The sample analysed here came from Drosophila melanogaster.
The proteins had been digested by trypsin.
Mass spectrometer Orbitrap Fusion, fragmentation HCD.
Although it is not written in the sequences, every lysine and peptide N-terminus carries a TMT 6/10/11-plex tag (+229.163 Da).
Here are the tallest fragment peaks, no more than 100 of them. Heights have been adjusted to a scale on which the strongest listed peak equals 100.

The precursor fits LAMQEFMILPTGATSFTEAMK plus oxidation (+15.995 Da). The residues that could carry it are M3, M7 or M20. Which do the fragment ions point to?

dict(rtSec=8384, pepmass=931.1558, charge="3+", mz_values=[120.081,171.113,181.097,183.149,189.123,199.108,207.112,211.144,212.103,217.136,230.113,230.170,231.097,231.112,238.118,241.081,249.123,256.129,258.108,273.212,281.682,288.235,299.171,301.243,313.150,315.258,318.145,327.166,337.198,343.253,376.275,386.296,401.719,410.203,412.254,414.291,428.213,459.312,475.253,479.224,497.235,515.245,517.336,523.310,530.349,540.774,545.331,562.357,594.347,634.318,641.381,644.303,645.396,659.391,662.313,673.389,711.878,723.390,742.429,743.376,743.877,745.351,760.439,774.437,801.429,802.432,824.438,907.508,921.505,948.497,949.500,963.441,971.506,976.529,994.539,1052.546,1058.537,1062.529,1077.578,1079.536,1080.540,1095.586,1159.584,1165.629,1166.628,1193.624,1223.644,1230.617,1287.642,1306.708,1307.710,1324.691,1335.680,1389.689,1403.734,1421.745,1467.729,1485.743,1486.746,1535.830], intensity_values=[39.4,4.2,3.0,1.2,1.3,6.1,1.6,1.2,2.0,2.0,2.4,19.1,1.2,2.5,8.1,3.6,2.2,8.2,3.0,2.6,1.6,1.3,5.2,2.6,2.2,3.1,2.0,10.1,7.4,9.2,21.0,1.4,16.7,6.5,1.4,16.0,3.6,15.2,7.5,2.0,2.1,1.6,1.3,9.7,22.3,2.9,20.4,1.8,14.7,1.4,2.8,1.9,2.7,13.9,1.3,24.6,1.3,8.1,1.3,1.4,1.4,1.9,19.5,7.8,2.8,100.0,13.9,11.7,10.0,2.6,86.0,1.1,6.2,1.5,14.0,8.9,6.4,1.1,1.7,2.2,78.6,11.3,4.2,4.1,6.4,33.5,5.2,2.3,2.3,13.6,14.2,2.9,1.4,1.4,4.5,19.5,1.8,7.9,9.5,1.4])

The evidence from y3 at 594.347, b7 at 1080.540 and b8 at 1193.624 fits M20 and not M7. M20, not M3, is consistent with b5 at 802.432, b6 at 949.500 and b7 at 1080.540. M20 is the site: LAMQEFMILPTGATSFTEAM[Oxidation]K.

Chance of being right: 0.99
Interpreted peaks: 376.275 (y1); 523.310 (y2); 594.347 (y3); 723.390 (y4); 824.438 (y5); 971.506 (y6); 1058.537 (y7); 1159.584 (y8); 1230.617 (y9); 1287.642 (y10); 1485.743 (y12); 743.376 (y12++); 343.253 (b1); 414.291 (b2); 545.331 (b3); 673.389 (b4); 802.432 (b5); 949.500 (b6); 1080.540 (b7); 1193.624 (b8); 1306.708 (b9); 459.312 (y2-CH4SO); 530.349 (y3-CH4SO); 659.391 (y4-CH4SO); 760.439 (y5-CH4SO); 907.508 (y6-CH4SO); 994.539 (y7-CH4SO); 1095.586 (y8-CH4SO); 1166.628 (y9-CH4SO); 1223.644 (y10-CH4SO); 1324.691 (y11-CH4SO); 1421.745 (y12-CH4SO); 1467.729 (y12-H2O); 1062.529 (b7-H2O); 315.258 (a1); 386.296 (a2); 517.336 (a3); 645.396 (a4); 774.437 (a5); 921.505 (a6); 1052.546 (a7); 1165.629 (a8); 171.113 (internal-PT-CO); 181.097 (internal-PT-H2O); 183.149 (internal-LP-CO); 199.108 (internal-PT); 211.144 (internal-LP); 212.103 (internal-TGA-H2O); 230.113 (internal-TGA); 231.097 (internal-TE); 231.112 (internal-FT-H2O); 238.118 (internal-PTG-H2O); 249.123 (internal-FT); 256.129 (internal-PTG); 258.108 (internal-QE); 327.166 (internal-PTGA); 428.213 (internal-PTGAT); 515.245 (internal-PTGATS); 120.081 (imm F); 230.170 (whole tag); 743.877 (y12++ M+1); 1307.710 (b9 M+1); 1486.746 (y12 M+1)